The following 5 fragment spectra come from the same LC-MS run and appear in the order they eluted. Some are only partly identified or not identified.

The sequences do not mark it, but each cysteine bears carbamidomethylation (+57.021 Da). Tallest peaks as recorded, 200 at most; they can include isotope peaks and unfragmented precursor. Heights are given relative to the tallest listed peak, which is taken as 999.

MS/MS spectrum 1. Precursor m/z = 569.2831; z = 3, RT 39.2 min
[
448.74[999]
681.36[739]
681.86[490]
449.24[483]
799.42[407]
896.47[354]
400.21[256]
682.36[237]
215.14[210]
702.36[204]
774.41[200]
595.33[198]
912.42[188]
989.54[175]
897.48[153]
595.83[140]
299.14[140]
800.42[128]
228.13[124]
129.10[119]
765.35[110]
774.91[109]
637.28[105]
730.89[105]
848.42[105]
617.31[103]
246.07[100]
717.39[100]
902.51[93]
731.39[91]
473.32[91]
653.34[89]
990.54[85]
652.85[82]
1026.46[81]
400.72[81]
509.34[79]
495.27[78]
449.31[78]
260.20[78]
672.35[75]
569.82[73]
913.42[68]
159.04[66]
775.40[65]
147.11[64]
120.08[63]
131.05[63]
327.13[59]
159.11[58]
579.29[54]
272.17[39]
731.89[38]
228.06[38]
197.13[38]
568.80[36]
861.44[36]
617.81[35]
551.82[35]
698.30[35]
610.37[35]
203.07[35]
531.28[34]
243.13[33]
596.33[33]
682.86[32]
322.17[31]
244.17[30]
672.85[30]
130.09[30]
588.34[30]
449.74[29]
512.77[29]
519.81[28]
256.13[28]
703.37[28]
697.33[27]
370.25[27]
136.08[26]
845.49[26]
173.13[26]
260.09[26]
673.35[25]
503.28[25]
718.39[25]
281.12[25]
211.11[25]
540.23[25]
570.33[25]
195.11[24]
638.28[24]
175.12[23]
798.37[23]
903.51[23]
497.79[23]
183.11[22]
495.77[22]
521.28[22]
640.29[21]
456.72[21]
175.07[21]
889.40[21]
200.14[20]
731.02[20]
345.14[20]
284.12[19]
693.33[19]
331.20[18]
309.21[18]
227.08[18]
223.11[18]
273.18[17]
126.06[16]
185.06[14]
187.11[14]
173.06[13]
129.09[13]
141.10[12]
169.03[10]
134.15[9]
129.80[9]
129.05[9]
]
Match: [+43.0058]-DSVGDSLSGKEDLGRK
ID confidence: near certain
Mods: carbamylation on the N-terminus
Chemical formula: C68H116N22O29
Share of listed intensity explained: 40%
Source protein: MAX gene-associated protein (MGA, Q8IWI9)
Residues whose order the peaks leave open: L13-R15
Matched peaks:
y1-18: 129.10
y1-17: 130.09
a1: 131.05
y1: 147.11
b1: 159.04
b2-18: 228.06
b2: 246.07
int(GDS): 260.09
b3-18: 327.13
b3: 345.14
y4: 473.32
y9(2+): 495.27
y9(2+) M+1: 495.77
y10(2+): 551.82
y5: 588.34
y11(2+): 595.33
y11(2+) M+1: 595.83
y11(2+) M+2: 596.33
y12(2+): 652.85
y12(2+) M+1: 653.34
y13-18(2+): 672.35
y13-18(2+) M+1: 672.85
y13-18(2+) M+2: 673.35
y13(2+): 681.36
y13(2+) M+1: 681.86
y13(2+) M+2: 682.36
y13(2+) M+3: 682.86
y6: 717.39
y6 M+1: 718.39
y14(2+): 730.89
y14(2+) M+1: 731.39
y14(2+) M+2: 731.89
y15(2+): 774.41
y15(2+) M+1: 774.91
y7: 845.49
y8: 902.51
y8 M+1: 903.51
y9: 989.54
y9 M+1: 990.54
Likely interfering peptide: LNFDM[+15.9949]TASPK (2+), giving b2 228.13, y2 244.17, y3 331.20, y5 503.28, y7 765.35, y8 912.42, y9 1026.46

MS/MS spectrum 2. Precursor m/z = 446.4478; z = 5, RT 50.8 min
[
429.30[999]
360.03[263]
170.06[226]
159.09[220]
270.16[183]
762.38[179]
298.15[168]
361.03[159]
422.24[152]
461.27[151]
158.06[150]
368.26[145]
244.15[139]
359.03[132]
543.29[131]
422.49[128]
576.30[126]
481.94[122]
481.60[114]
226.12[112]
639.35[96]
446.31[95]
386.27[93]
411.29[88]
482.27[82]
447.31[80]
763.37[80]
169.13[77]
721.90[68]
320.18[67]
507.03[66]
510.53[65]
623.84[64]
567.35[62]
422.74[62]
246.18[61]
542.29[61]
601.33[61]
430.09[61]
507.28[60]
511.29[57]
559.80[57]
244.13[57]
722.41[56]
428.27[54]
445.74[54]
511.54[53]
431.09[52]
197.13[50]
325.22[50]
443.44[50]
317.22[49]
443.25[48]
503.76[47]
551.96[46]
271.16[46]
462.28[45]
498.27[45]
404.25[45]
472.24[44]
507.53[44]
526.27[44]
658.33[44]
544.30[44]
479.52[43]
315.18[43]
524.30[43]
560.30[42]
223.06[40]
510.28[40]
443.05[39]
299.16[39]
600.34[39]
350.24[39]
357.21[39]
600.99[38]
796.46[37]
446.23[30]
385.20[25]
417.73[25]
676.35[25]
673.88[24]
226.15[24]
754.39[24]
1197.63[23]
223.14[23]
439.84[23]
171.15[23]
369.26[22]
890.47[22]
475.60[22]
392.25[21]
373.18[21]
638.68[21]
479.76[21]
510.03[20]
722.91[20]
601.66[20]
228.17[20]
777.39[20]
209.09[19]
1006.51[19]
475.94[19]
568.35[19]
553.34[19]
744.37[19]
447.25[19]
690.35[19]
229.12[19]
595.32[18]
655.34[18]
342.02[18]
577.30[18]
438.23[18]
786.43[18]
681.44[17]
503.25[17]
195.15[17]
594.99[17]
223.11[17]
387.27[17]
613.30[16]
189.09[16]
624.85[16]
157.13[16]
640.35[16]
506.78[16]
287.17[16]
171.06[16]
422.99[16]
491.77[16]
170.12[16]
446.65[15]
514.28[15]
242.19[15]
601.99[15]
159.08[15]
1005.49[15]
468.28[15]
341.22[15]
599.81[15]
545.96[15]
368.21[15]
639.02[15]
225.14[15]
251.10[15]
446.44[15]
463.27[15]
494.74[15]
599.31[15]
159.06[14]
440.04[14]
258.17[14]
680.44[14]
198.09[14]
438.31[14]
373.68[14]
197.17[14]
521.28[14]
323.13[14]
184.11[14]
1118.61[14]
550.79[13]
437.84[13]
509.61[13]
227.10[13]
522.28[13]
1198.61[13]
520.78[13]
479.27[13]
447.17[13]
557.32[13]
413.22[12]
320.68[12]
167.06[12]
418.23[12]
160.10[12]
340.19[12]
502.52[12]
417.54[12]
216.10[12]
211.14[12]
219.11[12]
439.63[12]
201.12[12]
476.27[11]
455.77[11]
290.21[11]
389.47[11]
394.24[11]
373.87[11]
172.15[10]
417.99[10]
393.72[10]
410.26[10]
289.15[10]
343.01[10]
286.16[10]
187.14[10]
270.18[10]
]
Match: WKIDDKPVKIDKWDGSAVK
ID confidence: near certain
Mods: none
Chemical formula: C103H162N26O29
Share of listed intensity explained: 30%
Source protein: Signal peptidase complex subunit 2 (SPCS2, Q15005)
Residues whose order the peaks leave open: W1-K2, P7-V8, V18-K19
Matched peaks:
imm. W: 159.09
imm. W M+1: 160.10
int(GSA-18): 198.09
int(GSA): 216.10
y2-18: 228.17
y2: 246.18
b2-17: 298.15
b2-17 M+1: 299.16
b2: 315.18
y3: 317.22
int(KPV): 325.22
int(KID): 357.21
y7-17(2+): 373.18
y7-17(2+) M+1: 373.68
y4: 404.25
int(PVKI): 438.31
precursor-17(5+): 443.05
precursor-17(5+) M+1: 443.25
y5: 461.27
y5 M+1: 462.28
int(KIDD): 472.24
y13(3+): 481.60
y13(3+) M+1: 481.94
y13(3+) M+2: 482.27
b8(2+): 491.77
y9-17(2+): 494.74
y9(2+): 503.25
y14(3+): 524.30
b4-17: 526.27
b4: 543.29
b4 M+1: 544.30
y10-18(2+): 550.79
int(PVKID): 553.34
y10(2+): 559.80
y10(2+) M+1: 560.30
y6: 576.30
y6 M+1: 577.30
y16(3+): 600.99
y16(3+) M+1: 601.33
y16(3+) M+2: 601.66
y16(3+) M+3: 601.99
y11(2+): 623.84
y17(3+): 638.68
y17(3+) M+1: 639.02
b5: 658.33
y13(2+): 721.90
y13(2+) M+1: 722.41
y13(2+) M+2: 722.91
y7-18: 744.37
y7: 762.38
y8: 890.47
y9: 1005.49

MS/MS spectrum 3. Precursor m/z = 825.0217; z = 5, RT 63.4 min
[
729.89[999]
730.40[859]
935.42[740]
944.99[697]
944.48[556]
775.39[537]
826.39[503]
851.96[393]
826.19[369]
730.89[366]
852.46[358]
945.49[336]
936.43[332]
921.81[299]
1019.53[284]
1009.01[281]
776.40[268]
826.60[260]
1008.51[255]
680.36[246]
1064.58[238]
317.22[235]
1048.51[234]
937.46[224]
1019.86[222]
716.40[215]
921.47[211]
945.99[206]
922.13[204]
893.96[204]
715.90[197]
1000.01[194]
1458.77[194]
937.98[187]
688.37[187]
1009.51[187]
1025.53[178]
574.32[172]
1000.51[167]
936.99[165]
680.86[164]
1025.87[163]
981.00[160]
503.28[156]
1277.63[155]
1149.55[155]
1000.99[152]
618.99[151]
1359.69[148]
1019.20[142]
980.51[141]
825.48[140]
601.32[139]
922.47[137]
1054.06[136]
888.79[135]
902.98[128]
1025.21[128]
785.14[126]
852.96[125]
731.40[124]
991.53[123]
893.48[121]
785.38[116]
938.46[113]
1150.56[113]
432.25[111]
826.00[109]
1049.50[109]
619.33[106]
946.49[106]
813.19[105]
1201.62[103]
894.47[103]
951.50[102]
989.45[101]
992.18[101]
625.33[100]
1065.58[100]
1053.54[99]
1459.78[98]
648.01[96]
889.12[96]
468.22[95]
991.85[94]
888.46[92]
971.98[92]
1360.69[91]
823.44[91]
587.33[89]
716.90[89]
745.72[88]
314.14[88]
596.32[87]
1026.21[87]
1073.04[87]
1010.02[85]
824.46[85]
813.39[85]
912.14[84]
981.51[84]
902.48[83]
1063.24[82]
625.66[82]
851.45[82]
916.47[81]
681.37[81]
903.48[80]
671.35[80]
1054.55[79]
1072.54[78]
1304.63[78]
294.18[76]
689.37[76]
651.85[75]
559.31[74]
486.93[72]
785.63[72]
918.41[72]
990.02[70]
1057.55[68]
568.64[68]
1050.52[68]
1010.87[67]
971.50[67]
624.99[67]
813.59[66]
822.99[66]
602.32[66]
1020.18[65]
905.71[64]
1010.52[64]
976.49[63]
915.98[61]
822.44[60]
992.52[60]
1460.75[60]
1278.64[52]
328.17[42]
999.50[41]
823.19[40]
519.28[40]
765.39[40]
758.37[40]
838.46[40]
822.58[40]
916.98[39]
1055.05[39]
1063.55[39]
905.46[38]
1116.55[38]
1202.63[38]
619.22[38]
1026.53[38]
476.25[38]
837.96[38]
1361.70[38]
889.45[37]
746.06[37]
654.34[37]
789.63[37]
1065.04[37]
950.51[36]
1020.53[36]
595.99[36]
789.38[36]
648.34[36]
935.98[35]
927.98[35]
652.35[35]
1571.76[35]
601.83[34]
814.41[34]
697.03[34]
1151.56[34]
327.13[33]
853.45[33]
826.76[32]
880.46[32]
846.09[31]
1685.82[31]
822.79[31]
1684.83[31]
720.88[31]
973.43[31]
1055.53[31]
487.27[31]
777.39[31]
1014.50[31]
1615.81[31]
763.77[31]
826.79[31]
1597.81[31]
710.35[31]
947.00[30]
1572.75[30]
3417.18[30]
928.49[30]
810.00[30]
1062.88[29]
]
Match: SSLREHLQIHTGVPFTSSQQGESRVPLTLCSNAADLGK
ID confidence: near certain
Mods: only the fixed ones
Chemical formula: C175H286N54O59S
Share of listed intensity explained: 62%
Source protein: Zinc finger and BTB domain-containing protein 2 (ZBTB2, Q8N680)
Residues whose order the peaks leave open: S1-H6, L7-Q8, S23-R24, P26-L27, L36-K38
Matched peaks:
y3: 317.22
y4: 432.25
y9(2+): 468.22
b8(2+): 476.25
b13(3+): 486.93
b13(3+) M+1: 487.27
y5: 503.28
b14(3+): 519.28
y6: 574.32
b10(2+): 601.32
b10(2+) M+1: 601.83
b11(2+): 651.85
y7-17: 671.35
b12(2+): 680.36
b12(2+) M+1: 680.86
b12(2+) M+2: 681.37
y7: 688.37
y7 M+1: 689.37
b6: 710.35
b13-18(2+): 720.88
b13(2+): 729.89
b13(2+) M+1: 730.40
b13(2+) M+2: 730.89
b13(2+) M+3: 731.40
y8-17: 758.37
y8: 775.39
y8 M+1: 776.40
y16(2+): 851.45
b15(2+): 851.96
b15(2+) M+1: 852.46
b15(2+) M+2: 852.96
b24(3+): 888.46
b24(3+) M+1: 888.79
b24(3+) M+2: 889.12
b24(3+) M+3: 889.45
b16-18(2+): 893.48
b16-17(2+): 893.96
b16-17(2+) M+1: 894.47
b16(2+): 902.48
b16(2+) M+1: 902.98
b16(2+) M+2: 903.48
y17(2+): 915.98
y9-17: 918.41
b25(3+): 921.47
b25(3+) M+1: 921.81
y9: 935.42
y18-17(2+): 935.98
y9 M+1: 936.43
b17-18(2+): 936.99
y18(2+): 944.48
y18(2+) M+1: 944.99
y18(2+) M+2: 945.49
y18(2+) M+3: 945.99
b8: 951.50
b18-18(2+): 980.51
b27(3+): 991.53
y19-18(2+): 999.50
y19-17(2+): 1000.01
y19-17(2+) M+1: 1000.51
y19(2+): 1008.51
y19(2+) M+1: 1009.01
y19(2+) M+2: 1009.51
y19(2+) M+3: 1010.02
b28(3+): 1025.21
b28(3+) M+1: 1025.53
b28(3+) M+2: 1025.87
b28(3+) M+3: 1026.21
y10: 1048.51
y10 M+1: 1049.50
y10 M+2: 1050.52
b19(2+): 1053.54
y30(3+): 1057.55
b29(3+): 1062.88
y20-18(2+): 1063.55
b9: 1064.58
b9 M+1: 1065.58
y20(2+): 1072.54
y20(2+) M+1: 1073.04
y11: 1149.55
y11 M+1: 1150.56
y11 M+2: 1151.56
b10: 1201.62
b10 M+1: 1202.63
b12: 1359.69
b12 M+1: 1360.69
b12 M+2: 1361.70
b13: 1458.77
b13 M+1: 1459.78
y28(2+): 1460.75

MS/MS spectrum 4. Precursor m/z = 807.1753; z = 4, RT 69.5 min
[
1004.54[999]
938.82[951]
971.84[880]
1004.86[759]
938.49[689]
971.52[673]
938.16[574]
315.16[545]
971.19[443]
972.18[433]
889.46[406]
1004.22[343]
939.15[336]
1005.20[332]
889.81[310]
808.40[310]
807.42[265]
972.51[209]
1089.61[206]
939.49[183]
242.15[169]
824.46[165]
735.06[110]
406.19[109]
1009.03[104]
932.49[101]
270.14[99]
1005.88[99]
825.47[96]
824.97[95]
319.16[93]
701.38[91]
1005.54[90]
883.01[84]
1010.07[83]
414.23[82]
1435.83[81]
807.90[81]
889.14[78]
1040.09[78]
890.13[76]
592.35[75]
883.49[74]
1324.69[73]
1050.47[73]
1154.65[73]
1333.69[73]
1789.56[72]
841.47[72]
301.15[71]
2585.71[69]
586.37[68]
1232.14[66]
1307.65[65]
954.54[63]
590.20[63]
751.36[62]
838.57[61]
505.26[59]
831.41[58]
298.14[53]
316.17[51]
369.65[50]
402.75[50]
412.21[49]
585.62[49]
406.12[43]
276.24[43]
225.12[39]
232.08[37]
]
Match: SQVVFSAEELIYPDRRLETKYPVVSDGK
ID confidence: very likely
Mods: none
Chemical formula: C145H229N37O46
Share of listed intensity explained: 39%
Source protein: Procollagen-lysine,2-oxoglutarate 5-dioxygenase 1 (PLOD1, Q02809)
Residues whose order the peaks leave open: S1-Q2, S6-D14, R15-Y21, P22-V23, D26-K28
Matched peaks:
b3-17: 298.14
y3-18: 301.15
b3: 315.16
b3 M+1: 316.17
y3: 319.16
y4: 406.19
b4: 414.23
y5: 505.26
y7: 701.38
y14(2+): 824.46
y14(2+) M+1: 824.97
y14(2+) M+2: 825.47
b8-17: 831.41
y23(3+): 889.14
y24(3+): 938.16
y24(3+) M+1: 938.49
y24(3+) M+2: 938.82
y25(3+): 971.19
y25(3+) M+1: 971.52
y26(3+): 1004.22
y23-17(2+): 1324.69

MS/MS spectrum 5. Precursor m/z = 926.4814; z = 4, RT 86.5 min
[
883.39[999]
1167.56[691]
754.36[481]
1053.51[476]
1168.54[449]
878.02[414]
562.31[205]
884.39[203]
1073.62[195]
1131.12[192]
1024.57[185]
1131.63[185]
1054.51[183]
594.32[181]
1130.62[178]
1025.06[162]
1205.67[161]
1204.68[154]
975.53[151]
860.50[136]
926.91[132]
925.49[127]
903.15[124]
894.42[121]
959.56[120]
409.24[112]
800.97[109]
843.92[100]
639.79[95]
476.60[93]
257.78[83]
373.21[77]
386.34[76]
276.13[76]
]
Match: LNKPFLFDTKPLIVQYEVNFQNGIECGGAYVK isolated at M+1
ID confidence: toss-up
Lower-ranked matches: LNKPFLFDTKPLIVQYEVNFQN[+0.9840]GIECGGAYVK (long shot)
Source protein: Calnexin (CANX, P27824)
Matched peaks under the best match:
int(FQ): 276.13
y3: 409.24
y6: 594.32
y12-17(2+): 639.79
y7: 754.36
b7: 860.50
b15(2+): 878.02
y8: 883.39
y8 M+1: 884.39
b16(2+): 959.56
b8: 975.53
y10: 1053.51
y10 M+1: 1054.51
b18(2+): 1073.62
b19(2+): 1130.62
b19(2+) M+1: 1131.12
b19(2+) M+2: 1131.63
y11: 1167.56
b10: 1204.68

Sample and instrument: Origin (species): Homo sapiens. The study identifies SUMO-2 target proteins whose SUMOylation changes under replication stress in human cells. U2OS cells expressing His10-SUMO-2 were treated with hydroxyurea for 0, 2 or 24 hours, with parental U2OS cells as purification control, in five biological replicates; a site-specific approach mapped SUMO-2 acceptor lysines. The sample: strain: U2OS; treatment: hydroxyurea; time: 2 h; extract: His10-SUMO-2 conjugate purification (denaturing). The digesting enzyme was trypsin. Fragmented using HCD.